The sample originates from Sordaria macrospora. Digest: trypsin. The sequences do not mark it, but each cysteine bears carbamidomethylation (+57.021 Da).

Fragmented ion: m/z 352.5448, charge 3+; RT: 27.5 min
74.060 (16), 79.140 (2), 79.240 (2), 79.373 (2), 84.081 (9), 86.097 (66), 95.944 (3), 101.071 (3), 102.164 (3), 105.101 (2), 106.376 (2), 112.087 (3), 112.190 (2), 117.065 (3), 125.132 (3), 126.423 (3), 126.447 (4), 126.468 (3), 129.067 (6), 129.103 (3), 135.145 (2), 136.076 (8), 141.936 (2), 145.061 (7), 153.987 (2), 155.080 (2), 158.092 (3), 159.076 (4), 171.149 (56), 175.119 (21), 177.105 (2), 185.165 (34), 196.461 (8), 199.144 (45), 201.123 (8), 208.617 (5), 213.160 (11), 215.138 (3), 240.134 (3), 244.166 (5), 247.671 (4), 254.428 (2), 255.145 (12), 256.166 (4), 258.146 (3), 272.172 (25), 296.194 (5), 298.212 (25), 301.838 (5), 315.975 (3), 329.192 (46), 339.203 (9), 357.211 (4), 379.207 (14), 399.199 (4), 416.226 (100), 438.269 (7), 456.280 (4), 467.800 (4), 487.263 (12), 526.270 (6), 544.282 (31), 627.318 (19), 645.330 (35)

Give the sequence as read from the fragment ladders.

Precursor neutral mass is 1054.613 Da (m/z 352.5448, charge state 3+).

y ions read from the C-terminal end; the starting point is water plus a proton (19.018):
y1 175.119: +156.101 = R
y2 272.172: +97.053 = P
y3 329.192: +57.020 = G
y4 416.226: +87.034 = S
y5 487.263: +71.037 = A
y6 544.282: +57.019 = G
y7 645.330: +101.048 = T
Beyond the last y ion, up to the whole peptide (MH+): 410.29 = a stretch of undetermined residues

b-ion series, N-terminus onward, starting at 1.007 (a proton):
b2 199.144: +198.137 = maybe V + V
b3 298.212: +99.068 = V

The complement of y 645.330 lies 113.09 from b 298.212: L/I

Putting the steps together: [198.137]VLTGASGPR. This is not a full sequence. I and L are not distinguished.

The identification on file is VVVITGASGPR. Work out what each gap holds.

198.137: VV, 198.137 by calculation
Total: 1054.613 Da calculated, 1054.613 Da from the precursor.

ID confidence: 99%
Peak labels:
mz,ion
175.119,y1
272.172,y2
329.192,y3
416.226,y4
208.617,y4²⁺
487.263,y5
544.282,y6
645.330,y7
199.144,b2
298.212,b3
158.092,y1-NH3
255.145,y2-NH3
399.199,y4-NH3
526.270,y6-H2O
627.318,y7-H2O
171.149,a2
101.071,GA-CO internal
117.065,SG-CO internal
129.067,GA internal
145.061,SG internal
155.080,GP internal
159.076,TG internal
185.165,VI-CO internal
213.160,VI internal
215.138,IT internal
74.060,Imm-T
86.097,Imm-L/I
112.087,Imm-R-NH3